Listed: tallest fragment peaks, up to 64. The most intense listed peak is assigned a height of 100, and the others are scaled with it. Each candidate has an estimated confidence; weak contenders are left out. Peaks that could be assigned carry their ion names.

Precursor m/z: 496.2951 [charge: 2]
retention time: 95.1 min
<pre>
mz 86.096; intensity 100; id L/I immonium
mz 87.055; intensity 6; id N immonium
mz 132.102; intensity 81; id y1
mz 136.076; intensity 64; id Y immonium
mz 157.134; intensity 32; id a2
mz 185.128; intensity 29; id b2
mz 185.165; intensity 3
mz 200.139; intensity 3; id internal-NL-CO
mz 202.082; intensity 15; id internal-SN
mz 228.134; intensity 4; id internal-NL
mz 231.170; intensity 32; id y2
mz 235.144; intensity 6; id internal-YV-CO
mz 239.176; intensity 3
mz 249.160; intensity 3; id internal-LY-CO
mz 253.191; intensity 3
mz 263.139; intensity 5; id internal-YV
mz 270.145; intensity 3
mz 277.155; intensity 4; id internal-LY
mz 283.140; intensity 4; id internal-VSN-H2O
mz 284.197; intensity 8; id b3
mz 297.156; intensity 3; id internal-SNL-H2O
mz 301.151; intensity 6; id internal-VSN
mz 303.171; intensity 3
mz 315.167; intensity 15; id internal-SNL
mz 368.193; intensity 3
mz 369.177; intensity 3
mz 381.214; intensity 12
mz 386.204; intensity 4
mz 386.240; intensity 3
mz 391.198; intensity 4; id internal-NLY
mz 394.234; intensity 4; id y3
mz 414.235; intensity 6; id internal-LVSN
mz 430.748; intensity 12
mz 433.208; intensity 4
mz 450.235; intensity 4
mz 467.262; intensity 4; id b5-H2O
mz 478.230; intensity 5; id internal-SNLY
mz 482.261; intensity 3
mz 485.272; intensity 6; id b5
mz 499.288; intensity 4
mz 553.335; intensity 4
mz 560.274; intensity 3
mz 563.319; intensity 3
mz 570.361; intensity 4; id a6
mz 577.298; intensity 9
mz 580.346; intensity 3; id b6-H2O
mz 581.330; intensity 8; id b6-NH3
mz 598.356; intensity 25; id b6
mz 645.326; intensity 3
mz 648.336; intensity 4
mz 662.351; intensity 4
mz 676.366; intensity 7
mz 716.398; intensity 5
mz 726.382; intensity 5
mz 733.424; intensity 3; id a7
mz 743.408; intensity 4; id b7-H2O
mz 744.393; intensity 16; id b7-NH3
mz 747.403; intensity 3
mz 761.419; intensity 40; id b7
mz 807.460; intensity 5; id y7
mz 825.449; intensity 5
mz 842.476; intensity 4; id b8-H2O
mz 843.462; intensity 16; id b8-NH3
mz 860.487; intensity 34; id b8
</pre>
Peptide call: ALVSNLYVI [98%]
Modified residues: none
Formula: C47H78N10O13
Share of listed intensity explained: 83%
Cleavages seen: 6 of 8
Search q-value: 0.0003

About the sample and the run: In terms of species, the sample is from Homo sapiens. Experimental condition: run type: fraction series; strain: SK-N-MC expressing HLA-A*02:01; material: cells; health: Ewing sarcoma; treatment: interferon gamma; dose: 100 IU/mL; time: 24 h; extract: HLA class I peptides (bb7.2 immunoprecipitation); fraction: 9. Digestion protocol: none (no protease). Recorded with HCD fragmentation (instrument: Orbitrap Fusion).